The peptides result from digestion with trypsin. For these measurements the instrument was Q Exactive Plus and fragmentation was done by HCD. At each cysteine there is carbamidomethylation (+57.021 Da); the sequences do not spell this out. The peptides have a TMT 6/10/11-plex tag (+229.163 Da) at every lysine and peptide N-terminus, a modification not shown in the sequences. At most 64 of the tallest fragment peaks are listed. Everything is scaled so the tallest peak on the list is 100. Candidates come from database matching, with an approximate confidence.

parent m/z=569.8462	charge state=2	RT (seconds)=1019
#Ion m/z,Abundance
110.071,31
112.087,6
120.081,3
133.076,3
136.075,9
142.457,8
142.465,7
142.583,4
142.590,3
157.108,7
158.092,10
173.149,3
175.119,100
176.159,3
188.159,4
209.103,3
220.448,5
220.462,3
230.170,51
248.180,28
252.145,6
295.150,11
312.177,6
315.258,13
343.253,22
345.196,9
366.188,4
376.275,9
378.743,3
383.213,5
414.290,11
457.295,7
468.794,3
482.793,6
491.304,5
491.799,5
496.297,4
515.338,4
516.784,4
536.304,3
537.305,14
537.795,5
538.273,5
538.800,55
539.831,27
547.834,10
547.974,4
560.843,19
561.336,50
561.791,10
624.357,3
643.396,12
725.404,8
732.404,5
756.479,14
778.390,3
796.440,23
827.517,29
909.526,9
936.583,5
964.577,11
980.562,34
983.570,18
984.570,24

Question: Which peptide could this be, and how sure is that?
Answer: LATQIAHR
Posterior probability: 90%
Not ruled out: none

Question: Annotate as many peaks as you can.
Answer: 175.119 is y1, 312.177 is y2, 383.213 is y3, 496.297 is y4, 624.357 is y5, 725.404 is y6, 796.440 is y7, 343.253 is b1, 414.290 is b2, 515.338 is b3, 643.396 is b4, 756.479 is b5, 827.517 is b6, 964.577 is b7, 482.793 is b7 2+, 157.108 is y1-H2O, 158.092 is y1-NH3, 295.150 is y2-NH3, 366.188 is y3-NH3, 315.258 is a1, 936.583 is a7, 560.843 is precursor-H2O 2+, 561.336 is precursor-NH3 2+, 209.103 is int. AH, 110.071 is imm H, 112.087 is imm R-NH3, 230.170 is intact tag

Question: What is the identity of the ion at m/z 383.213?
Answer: The ion y3 accounts for m/z 383.213: the last 3 residues (AHR), charge 1+.

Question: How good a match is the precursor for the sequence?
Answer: From the calculated m/z, 569.8483, an error of -3.8 ppm follows.

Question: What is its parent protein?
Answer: Large ribosomal subunit protein uL13 (rplM, A0A6P1ZMX9), residues 28 to 35.